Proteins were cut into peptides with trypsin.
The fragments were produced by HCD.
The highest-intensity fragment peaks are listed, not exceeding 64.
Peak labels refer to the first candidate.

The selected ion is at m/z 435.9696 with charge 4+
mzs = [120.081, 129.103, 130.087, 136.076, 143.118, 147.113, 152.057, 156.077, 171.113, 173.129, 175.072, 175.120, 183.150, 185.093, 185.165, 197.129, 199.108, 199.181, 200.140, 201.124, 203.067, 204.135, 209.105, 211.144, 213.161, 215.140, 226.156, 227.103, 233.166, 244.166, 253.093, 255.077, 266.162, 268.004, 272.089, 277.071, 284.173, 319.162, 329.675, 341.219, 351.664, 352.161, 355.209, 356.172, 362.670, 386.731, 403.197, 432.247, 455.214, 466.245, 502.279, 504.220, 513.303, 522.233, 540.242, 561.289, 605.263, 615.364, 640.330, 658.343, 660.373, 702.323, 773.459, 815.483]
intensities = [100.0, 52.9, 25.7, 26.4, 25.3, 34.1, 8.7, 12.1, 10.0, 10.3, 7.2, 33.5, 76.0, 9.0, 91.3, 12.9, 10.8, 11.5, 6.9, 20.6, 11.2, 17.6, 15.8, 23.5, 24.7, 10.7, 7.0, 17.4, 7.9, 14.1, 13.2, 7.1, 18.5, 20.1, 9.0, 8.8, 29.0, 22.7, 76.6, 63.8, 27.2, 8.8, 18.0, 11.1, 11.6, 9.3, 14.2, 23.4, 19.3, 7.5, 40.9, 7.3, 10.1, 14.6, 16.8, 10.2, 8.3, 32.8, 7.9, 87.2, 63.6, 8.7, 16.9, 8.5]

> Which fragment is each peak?
y1 (147.113) | y2 (284.173) | y3 (355.209) | y4 (502.279) | y5 (615.364) | y7 (815.483) | b3 (352.161) | b5 (540.242) | b7^2 (362.670) | y1-H2O (129.103) | y1-NH3 (130.087) | y2-H2O (266.162) | b5-H2O (522.233) | int(FAH) (356.172) | Imm-F (120.081)

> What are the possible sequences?
1) VDHTSPSSDSLLFAHK: 99%

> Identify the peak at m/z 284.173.
m/z 284.173, ion y2, the last 2 residues (HK), charge 1+.